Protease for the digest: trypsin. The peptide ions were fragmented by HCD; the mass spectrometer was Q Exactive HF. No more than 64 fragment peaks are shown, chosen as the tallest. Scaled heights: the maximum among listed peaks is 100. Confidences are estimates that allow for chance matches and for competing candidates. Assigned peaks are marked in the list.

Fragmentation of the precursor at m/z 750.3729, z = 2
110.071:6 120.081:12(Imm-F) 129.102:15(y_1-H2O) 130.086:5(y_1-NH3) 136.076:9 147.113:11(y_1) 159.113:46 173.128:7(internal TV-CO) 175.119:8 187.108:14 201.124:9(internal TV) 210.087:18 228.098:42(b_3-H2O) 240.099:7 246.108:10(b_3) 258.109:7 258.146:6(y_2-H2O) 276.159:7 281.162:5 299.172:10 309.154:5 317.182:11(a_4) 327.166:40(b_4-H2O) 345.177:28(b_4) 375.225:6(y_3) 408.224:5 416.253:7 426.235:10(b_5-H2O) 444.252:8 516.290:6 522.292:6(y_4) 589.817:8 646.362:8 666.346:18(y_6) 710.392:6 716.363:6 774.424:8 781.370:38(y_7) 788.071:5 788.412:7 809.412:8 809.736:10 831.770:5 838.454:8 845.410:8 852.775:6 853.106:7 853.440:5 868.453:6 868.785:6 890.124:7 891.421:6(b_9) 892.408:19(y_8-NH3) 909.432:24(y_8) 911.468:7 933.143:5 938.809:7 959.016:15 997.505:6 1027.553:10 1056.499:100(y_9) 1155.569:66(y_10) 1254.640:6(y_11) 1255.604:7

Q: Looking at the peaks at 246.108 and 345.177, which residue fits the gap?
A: Taking the difference yields 99.069, in agreement with valine (V), residue mass 99.068.

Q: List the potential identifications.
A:
1. GSTVVFQDGSFVEK (99%)

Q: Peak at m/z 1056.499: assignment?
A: The peak at m/z 1056.499 is assigned to y_9, which represents the last 9 residues (FQDGSFVEK), charge 1+.

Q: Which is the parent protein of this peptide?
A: Flavin-containing monooxygenase (SMAX5B_017607, A0A2U9C3Z0), residues 596 to 609 (other genes whose proteins hold it: 2).

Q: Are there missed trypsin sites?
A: Zero.

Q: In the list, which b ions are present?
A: b3, b4 and b9.